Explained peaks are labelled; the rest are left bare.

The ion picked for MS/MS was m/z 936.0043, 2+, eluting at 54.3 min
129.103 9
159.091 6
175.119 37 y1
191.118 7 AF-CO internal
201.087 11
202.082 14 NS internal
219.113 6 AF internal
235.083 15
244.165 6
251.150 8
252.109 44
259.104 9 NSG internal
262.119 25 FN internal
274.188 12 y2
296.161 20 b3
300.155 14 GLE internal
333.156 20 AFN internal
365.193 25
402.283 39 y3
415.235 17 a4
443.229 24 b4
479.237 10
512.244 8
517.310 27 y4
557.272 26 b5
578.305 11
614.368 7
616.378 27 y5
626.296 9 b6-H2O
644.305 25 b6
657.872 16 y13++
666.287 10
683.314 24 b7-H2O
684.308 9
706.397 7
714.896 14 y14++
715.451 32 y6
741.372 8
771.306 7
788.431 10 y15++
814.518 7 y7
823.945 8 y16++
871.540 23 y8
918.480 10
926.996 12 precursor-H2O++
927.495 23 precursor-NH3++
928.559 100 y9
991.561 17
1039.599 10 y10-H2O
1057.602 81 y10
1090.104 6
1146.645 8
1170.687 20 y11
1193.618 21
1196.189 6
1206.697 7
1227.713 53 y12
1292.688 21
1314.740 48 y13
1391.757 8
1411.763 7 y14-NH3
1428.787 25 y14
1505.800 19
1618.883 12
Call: [Gln->pyro-Glu]-QIAFNSGLEGGVVVDKVR
Probability: 99%
Other contenders: none
Mods: cyclisation to pyroglutamate on the N-terminus
Molecular formula: C83H135N23O26
Theoretical neutral mass: 1869.9949 Da
Precursor mass error: -0.4 ppm
Matched intensity: 72%
Bonds covered: 16 of 17
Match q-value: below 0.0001
Measured neutral mass: 1869.994 Da

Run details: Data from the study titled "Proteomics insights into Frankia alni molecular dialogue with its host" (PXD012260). Sample species: Frankia alni ACN14a. Sample conditions: strain: ACN14a. Proteolysis: trypsin. Analysis was carried out on Q Exactive.